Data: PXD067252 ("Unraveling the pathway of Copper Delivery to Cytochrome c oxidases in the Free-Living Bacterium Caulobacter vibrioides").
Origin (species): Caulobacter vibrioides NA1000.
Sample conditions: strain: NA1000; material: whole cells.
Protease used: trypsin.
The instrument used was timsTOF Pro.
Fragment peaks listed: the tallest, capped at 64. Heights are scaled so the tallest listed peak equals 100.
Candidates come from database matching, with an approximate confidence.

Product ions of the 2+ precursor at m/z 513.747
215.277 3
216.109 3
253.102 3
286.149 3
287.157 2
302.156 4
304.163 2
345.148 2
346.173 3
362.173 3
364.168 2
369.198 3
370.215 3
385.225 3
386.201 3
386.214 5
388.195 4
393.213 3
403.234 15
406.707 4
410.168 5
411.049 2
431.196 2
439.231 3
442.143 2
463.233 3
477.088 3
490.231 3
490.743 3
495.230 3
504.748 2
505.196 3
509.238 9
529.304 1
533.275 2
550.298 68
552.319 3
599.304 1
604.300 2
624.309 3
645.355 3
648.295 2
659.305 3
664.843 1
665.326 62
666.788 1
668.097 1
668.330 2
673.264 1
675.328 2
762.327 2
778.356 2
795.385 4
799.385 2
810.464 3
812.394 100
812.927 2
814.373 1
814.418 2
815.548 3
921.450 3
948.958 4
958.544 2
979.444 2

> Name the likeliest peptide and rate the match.
DVFDFVER
Confidence: very high, 99%
Competing matches: none

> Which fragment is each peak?
812.394 y6
550.298 y4
665.326 y5
403.234 y3
509.238 internal VFDF
406.707 y6(2+)
362.173 b3
385.225 y3-H2O
286.149 y2-H2O
386.201 y3-NH3
533.275 y4-NH3
504.748 parent-H2O(2+)
304.163 y2
648.295 y5-NH3